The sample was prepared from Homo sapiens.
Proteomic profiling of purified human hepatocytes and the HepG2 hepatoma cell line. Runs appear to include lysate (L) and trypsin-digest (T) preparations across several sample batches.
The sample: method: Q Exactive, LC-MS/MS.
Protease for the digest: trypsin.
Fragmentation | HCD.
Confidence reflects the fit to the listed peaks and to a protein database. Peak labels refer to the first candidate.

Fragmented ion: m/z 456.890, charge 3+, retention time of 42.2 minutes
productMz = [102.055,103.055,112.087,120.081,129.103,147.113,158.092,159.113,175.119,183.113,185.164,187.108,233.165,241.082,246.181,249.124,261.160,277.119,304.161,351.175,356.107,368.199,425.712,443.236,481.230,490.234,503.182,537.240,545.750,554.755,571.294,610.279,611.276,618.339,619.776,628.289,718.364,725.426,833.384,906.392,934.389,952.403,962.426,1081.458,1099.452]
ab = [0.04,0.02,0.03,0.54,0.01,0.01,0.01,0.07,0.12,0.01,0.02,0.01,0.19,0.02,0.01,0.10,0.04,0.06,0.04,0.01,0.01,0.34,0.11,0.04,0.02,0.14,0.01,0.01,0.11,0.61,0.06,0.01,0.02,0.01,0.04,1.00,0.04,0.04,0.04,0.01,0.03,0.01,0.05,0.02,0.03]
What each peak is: y1 +R at 175.119 | y2 +E at 304.161 | y5(2+) +FQR at 368.199 | y6(2+) +D at 425.712 | y7(2+) +E at 490.234 | y8(2+) +E at 554.755 | y9(2+) +F at 628.289 | b2 +IF at 261.160 | y1-17 at 158.092 | y3-17 at 443.236 | y4-17 at 571.294 | y5-17 at 718.364 | y6-17 at 833.384 | y7-17 at 962.426 | y7-18(2+) at 481.230 | y8-18(2+) at 545.750 | y9-17(2+) at 619.776 | a2 at 233.165 | FE-28 internal at 249.124 | FE internal at 277.119 | imm E at 102.055 | imm R-17 at 112.087 | imm F at 120.081
Proposed sequence: IFEEDFQRER
Conf.: firm, 99%
Modified residues: none; Theoretical neutral mass: 1367.6470 Da; Matched intensity: 90%; Bond coverage: 7 of 9; Protein: TNFAIP3-interacting protein 1 (TNIP1, Q15025); Location: 468-477; Taxon: Homo sapiens; Measured neutral mass: 1367.648 Da; Order not shown by the fragments: F6-R8